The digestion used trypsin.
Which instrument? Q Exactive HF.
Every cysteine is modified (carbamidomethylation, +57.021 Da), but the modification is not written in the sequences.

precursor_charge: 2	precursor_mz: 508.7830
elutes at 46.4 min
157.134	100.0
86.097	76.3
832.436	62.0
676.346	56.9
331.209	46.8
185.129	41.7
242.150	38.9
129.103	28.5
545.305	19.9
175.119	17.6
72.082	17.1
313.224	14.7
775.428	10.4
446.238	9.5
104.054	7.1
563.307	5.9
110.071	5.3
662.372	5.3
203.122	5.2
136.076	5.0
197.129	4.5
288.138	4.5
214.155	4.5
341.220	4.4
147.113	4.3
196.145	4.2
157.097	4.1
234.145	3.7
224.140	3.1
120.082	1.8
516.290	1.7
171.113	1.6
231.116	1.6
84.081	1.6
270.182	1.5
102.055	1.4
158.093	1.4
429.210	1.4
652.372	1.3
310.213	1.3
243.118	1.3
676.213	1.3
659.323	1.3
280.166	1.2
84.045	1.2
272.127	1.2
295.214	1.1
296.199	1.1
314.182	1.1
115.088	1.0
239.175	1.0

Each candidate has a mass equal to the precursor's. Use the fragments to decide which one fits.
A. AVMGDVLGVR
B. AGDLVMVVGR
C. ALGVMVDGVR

Candidate C, ALGVMVDGVR.

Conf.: 99%
Peak annotations: a2 at 157.134; imm L/I at 86.097; y8 at 832.436; y6 at 676.346; y3 at 331.209; b2 at 185.129; b3 at 242.150; int. GV-CO at 129.103; y5 at 545.305; y1 at 175.119; imm V at 72.082; a4 at 313.224; y4 at 446.238; imm M at 104.054; int. VM-CO at 203.122; int. GVM at 288.138; a3 at 214.155; b4 at 341.220; int. GV at 157.097; b3-H2O at 224.140; int. LG at 171.113; int. VM at 231.116; int. LGV at 270.182; y1-NH3 at 158.093; y4-NH3 at 429.210; y6-NH3 at 659.323; int. VDG at 272.127; y3-NH3 at 314.182